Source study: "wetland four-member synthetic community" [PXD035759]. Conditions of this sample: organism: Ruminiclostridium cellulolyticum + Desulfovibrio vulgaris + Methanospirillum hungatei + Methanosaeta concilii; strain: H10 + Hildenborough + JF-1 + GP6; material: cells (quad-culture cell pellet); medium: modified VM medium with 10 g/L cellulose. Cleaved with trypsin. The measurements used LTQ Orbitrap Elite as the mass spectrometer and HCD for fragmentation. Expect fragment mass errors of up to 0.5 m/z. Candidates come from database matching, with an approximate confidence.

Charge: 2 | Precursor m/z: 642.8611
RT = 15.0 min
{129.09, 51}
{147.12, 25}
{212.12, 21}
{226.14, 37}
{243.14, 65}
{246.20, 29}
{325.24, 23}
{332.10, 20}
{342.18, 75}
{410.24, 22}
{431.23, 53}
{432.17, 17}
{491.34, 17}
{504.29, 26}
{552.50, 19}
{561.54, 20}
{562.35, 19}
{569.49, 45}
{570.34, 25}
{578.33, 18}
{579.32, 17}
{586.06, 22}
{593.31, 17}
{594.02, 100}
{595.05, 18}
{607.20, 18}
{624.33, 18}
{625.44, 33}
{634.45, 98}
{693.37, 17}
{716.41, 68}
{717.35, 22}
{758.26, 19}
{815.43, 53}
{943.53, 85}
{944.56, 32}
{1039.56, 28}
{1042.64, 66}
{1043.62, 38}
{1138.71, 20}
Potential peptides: {"NKVKVPDEEVK": "confident"}
PTMs: none | Molecular formula: C56H97N15O19 | Monoisotopic mass: 1283.7085 Da | Precursor error: -0.7 ppm | Share of listed intensity explained: 57% | Backbone bonds with an ion: 8 of 10 | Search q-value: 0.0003 | Protein match: peptidylprolyl isomerase (Ccel_3089, B8I055) | Position in protein: 178-188 | Organism: Ruminiclostridium cellulolyticum | Observed mass: 1283.708 Da | Order not shown by the fragments: P6-D7
Peak assignments: y1-H2O 129.09, y1 147.12, b2-NH3 226.14, b2 243.14, y2 246.20, b3-NH3 325.24, b3 342.18, y4 504.29, b5 569.49, y10²⁺ 586.06, y6 716.41, y6 isotope 717.35, y7 815.43, y8 943.53, y8 isotope 944.56, b9 1039.56, y9 1042.64, y9 isotope 1043.62, b10 1138.71